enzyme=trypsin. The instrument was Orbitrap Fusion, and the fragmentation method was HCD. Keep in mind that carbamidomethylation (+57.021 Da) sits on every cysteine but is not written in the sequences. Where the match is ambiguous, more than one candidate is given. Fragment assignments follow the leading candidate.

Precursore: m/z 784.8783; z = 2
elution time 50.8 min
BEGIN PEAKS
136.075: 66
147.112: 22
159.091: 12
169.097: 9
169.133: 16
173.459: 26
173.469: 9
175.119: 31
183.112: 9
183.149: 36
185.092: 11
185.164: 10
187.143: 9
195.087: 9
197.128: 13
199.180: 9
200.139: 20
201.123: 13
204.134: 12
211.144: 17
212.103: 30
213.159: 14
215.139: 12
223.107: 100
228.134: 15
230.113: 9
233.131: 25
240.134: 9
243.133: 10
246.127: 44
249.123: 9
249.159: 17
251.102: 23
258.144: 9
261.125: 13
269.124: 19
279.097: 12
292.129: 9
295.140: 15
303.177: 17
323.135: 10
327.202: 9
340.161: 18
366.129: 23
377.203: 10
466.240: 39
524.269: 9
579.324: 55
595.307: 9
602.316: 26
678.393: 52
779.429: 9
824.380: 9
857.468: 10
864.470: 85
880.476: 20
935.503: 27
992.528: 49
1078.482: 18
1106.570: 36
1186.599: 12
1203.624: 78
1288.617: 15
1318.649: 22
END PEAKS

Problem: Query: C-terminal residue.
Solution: That is arginine (R).

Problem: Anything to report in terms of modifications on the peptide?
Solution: No, nothing to report.

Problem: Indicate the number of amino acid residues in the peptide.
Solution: The peptide is 13 residues long.

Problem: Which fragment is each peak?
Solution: 175.119 -> y1 +R; 303.177 -> y2 +Q; 466.240 -> y3 +Y; 579.324 -> y4 +L; 678.393 -> y5 +V; 864.470 -> y6 +W; 935.503 -> y7 +A; 992.528 -> y8 +G; 1106.570 -> y9 +N; 1203.624 -> y10 +P; 602.316 -> y10²⁺; 1318.649 -> y11 +D; 251.102 -> b2 +SY; 366.129 -> b3 +D; 1186.599 -> y10-NH3; 223.107 -> a2; 185.164 -> VL-CO internal; 212.103 -> PN internal; 213.159 -> VL internal; 269.124 -> PNG internal; 279.097 -> YD internal; 292.129 -> YQ internal; 340.161 -> PNGA internal; 136.075 -> imm Y; 159.091 -> imm W

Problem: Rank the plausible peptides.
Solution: SYDPNGAWVLYQR [0.99]